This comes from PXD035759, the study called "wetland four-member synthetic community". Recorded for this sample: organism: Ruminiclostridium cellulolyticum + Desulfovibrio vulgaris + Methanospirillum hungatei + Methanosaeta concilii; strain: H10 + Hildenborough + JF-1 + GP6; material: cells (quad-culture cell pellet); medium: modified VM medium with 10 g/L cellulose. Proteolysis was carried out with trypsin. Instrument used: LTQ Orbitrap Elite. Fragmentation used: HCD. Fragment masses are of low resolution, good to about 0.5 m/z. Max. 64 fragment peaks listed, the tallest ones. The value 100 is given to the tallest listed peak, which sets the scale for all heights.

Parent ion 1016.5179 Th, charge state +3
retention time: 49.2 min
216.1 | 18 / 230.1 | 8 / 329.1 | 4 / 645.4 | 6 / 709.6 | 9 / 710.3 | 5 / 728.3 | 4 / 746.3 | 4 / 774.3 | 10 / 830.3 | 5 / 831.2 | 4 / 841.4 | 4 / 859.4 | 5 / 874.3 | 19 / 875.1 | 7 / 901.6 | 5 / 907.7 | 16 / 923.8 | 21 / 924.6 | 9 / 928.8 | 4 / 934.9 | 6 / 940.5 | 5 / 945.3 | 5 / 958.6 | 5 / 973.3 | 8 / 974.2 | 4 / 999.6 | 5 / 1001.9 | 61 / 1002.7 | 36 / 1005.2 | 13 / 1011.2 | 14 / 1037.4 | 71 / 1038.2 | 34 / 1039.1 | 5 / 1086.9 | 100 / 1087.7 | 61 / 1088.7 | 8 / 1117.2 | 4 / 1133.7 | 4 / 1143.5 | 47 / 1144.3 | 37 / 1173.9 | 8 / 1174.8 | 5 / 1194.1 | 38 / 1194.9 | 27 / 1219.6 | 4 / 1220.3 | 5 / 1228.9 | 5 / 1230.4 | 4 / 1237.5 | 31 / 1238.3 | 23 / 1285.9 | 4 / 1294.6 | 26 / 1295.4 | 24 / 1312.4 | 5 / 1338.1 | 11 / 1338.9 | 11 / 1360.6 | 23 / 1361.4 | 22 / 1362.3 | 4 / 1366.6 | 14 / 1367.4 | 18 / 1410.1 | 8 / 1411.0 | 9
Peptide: DNSGSNSTIVAGVVSIEQRPGTEAVQLYR - 99%
Modifications: none
Formula: C128H211N39O47
Mass error: -0.0 ppm
Matched intensity: 48%
Source protein: SLH domain-containing protein (Ccel_0288, B8I595)
Taxon: Ruminiclostridium cellulolyticum
Precursor neutral mass: 3046.532 Da
Stretches of unproven order: D1-N2, S15-I16, Q18-R19, P20-R29
Fragment assignments:
216.1 | 18 <unassigned> / 230.1 | 8 <b2> / 329.1 | 4 <unassigned> / 645.4 | 6 <unassigned> / 709.6 | 9 <y12^2> / 710.3 | 5 <unassigned> / 728.3 | 4 <unassigned> / 746.3 | 4 <b8-NH3> / 774.3 | 10 <y13^2> / 830.3 | 5 <unassigned> / 831.2 | 4 <unassigned> / 841.4 | 4 <unassigned> / 859.4 | 5 <b9-NH3> / 874.3 | 19 <y15^2> / 875.1 | 7 <unassigned> / 901.6 | 5 <unassigned> / 907.7 | 16 <unassigned> / 923.8 | 21 <y16^2> / 924.6 | 9 <unassigned> / 928.8 | 4 <unassigned> / 934.9 | 6 <unassigned> / 940.5 | 5 <y27^3> / 945.3 | 5 <unassigned> / 958.6 | 5 <unassigned> / 973.3 | 8 <y17^2> / 974.2 | 4 <unassigned> / 999.6 | 5 <unassigned> / 1001.9 | 61 <y18^2> / 1002.7 | 36 <unassigned> / 1005.2 | 13 <unassigned> / 1011.2 | 14 <unassigned> / 1037.4 | 71 <y19^2> / 1038.2 | 34 <unassigned> / 1039.1 | 5 <unassigned> / 1086.9 | 100 <y20^2> / 1087.7 | 61 <unassigned> / 1088.7 | 8 <unassigned> / 1117.2 | 4 <unassigned> / 1133.7 | 4 <y10> / 1143.5 | 47 <y21^2> / 1144.3 | 37 <unassigned> / 1173.9 | 8 <unassigned> / 1174.8 | 5 <unassigned> / 1194.1 | 38 <y22^2> / 1194.9 | 27 <unassigned> / 1219.6 | 4 <unassigned> / 1220.3 | 5 <unassigned> / 1228.9 | 5 <unassigned> / 1230.4 | 4 <unassigned> / 1237.5 | 31 <y23^2> / 1238.3 | 23 <unassigned> / 1285.9 | 4 <unassigned> / 1294.6 | 26 <y24^2> / 1295.4 | 24 <unassigned> / 1312.4 | 5 <unassigned> / 1338.1 | 11 <y25^2> / 1338.9 | 11 <unassigned> / 1360.6 | 23 <unassigned> / 1361.4 | 22 <unassigned> / 1362.3 | 4 <unassigned> / 1366.6 | 14 <y26^2> / 1367.4 | 18 <unassigned> / 1410.1 | 8 <unassigned> / 1411.0 | 9 <unassigned>